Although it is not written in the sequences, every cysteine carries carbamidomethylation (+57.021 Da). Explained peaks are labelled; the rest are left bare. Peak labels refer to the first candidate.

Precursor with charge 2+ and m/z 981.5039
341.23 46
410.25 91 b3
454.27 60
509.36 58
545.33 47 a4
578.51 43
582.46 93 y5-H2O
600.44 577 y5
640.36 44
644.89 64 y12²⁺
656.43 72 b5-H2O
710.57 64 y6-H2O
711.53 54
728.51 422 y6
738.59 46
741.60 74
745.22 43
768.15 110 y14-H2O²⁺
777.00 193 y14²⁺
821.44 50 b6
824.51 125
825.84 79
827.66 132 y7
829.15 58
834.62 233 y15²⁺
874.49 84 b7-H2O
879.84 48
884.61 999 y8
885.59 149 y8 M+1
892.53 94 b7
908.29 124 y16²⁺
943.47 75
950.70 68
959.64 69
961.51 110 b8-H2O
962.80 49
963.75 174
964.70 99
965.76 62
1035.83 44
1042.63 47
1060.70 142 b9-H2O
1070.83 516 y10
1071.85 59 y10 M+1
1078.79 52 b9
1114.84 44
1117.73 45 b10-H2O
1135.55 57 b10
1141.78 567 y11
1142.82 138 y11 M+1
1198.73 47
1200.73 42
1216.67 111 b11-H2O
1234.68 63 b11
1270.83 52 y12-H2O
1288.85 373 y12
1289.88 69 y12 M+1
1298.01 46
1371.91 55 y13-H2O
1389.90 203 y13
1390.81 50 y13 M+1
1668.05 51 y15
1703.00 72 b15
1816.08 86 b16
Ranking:
1) FFDYTFASVGVKPNELK [very strong]
Mods: none | Molecular formula: C94H136N20O26 | Precursor error: -0.1 ppm | Bond coverage: 13 of 16 | Measured neutral mass: 1960.993 Da | Order not shown by the fragments: S8-V9, P13-E15

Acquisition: Organism: Staphylococcus aureus subsp. aureus str. Newman. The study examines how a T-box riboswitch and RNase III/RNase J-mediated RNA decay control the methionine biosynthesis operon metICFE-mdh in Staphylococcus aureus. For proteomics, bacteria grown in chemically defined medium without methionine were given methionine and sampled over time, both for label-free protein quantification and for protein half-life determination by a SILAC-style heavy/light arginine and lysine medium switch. The sample: strain: Newman; material: cells; medium: chemically defined medium without methionine; treatment: methionine addition after methionine deprivation; dose: 10 mM methionine. Digestion was done with trypsin. Low-resolution MS/MS; allow 0.5 m/z on fragment masses.